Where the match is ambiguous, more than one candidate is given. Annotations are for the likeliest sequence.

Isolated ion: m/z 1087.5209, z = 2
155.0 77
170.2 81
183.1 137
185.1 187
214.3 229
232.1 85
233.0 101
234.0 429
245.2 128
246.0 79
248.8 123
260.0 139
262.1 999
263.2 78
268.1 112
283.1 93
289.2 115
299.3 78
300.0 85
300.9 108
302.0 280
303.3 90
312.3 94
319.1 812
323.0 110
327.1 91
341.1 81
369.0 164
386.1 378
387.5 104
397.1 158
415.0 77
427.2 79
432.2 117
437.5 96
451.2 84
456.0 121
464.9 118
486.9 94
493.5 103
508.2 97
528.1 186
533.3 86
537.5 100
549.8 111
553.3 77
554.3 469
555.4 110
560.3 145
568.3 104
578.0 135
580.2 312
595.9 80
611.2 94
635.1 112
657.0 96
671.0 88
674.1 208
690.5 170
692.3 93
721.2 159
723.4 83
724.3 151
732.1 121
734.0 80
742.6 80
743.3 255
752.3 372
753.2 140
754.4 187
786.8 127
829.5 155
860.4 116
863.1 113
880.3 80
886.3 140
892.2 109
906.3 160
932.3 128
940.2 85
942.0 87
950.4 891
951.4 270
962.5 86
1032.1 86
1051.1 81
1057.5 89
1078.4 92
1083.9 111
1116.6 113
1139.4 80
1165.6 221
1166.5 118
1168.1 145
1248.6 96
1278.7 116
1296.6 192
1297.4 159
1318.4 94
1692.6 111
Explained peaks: 232.1 [y2 +GR]; 289.2 [y3 +G]; 386.1 [y4 +P]; 554.3 [y6 +PA]; 752.3 [y8 +PT]; 950.4 [y10 +PT]; 1165.6 [y12 +SQ]; 1296.6 [y13 +M]; 1692.6 [y17]; 262.1 [b2 +NF]; 319.1 [b3 +G]; 692.3 [b6 +YPL]; 245.2 [b2-NH3]; 302.0 [b3-NH3]; 860.4 [b8-H2O]; 234.0 [a2]; 721.2 [a7]; 555.4 [y6 isotope]; 753.2 [y8 isotope]; 951.4 [y10 isotope]; 1166.5 [y12 isotope]; 1297.4 [y13 isotope]
Possible identities:
1. NFGYPLGEMSQPTPTPAPGGR 99%
Modified residues: none
Elemental formula: C96H144N26O30S
Backbone bonds with an ion: 12 of 20
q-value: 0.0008
Protein match: TGF-beta activated kinase 1/MAP3K7 binding protein 1 (Tab1, A0A0U1RRU5)
Residues: 415-435
Organism: Rattus norvegicus
Measured neutral mass: 2173.027 Da
Residues whose order the peaks leave open: N1-F2, P5-L6, G7-E8, S10-Q11, P12-T13, P14-T15, P16-A17, G20-R21

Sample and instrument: Origin (species): Rattus norvegicus. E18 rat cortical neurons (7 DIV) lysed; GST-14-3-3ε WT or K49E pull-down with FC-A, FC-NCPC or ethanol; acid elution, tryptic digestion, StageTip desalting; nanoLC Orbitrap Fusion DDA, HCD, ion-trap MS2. Experimental condition: material: cortical neuron lysate; time: 7 days in vitro; extract: GST-14-3-3 epsilon pull-down. Enzymatic digestion was performed using trypsin. The instrument in this experiment was Orbitrap Fusion. Fragment masses are of low resolution, good to about 0.5 m/z.